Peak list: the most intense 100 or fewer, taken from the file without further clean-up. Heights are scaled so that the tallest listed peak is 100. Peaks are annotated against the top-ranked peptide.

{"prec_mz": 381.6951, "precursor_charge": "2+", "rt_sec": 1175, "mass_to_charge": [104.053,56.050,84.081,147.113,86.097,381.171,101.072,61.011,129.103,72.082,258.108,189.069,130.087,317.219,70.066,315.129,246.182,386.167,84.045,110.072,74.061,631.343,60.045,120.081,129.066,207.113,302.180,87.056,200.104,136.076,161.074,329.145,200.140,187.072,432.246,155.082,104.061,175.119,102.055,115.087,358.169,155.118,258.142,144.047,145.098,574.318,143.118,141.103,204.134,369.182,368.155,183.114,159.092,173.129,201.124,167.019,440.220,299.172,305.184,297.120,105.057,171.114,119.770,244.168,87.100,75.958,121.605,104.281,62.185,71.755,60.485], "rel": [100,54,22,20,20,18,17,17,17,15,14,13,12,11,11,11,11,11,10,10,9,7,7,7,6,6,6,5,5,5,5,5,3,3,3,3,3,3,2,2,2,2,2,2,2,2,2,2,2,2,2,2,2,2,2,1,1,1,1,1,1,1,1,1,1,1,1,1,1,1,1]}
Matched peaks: y1 +K at 147.11 | y2 +V at 246.18 | y3 +A at 317.22 | y4 +D at 432.25 | y6 +AA at 574.32 | y7 +G at 631.34 | b2 +MG at 189.07 | y1-H2O at 129.10 | y1-NH3 at 130.09 | a2 at 161.07 | internal-GAA at 200.10 | internal-AAD at 258.11 | internal-GAAD at 315.13 | internal-AADA at 329.15 | V immonium at 72.08 | K-NH3 immonium at 84.08 | M immonium at 104.05 | M immonium isotope at 105.06
Proposed peptide: MGAADAVK (0.99)
Modifications: none
Elemental formula: C31H55N9O11S
Theoretical neutral mass: 761.3742 Da
Mass error: +1.9 ppm
Intensity explained: 49%
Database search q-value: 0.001
Neutral mass: 761.376 Da
Peptide ends: one end was not made by the enzyme
Order not fixed by the main ion series: none

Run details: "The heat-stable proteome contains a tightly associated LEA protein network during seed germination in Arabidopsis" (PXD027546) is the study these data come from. The sample is from Arabidopsis thaliana. Sample conditions: strain: Col-0; genotype: wild type; extract: heat-stable protein fraction. Enzymatic digestion was performed using trypsin. Instrument: Q Exactive HF (fragmentation by HCD).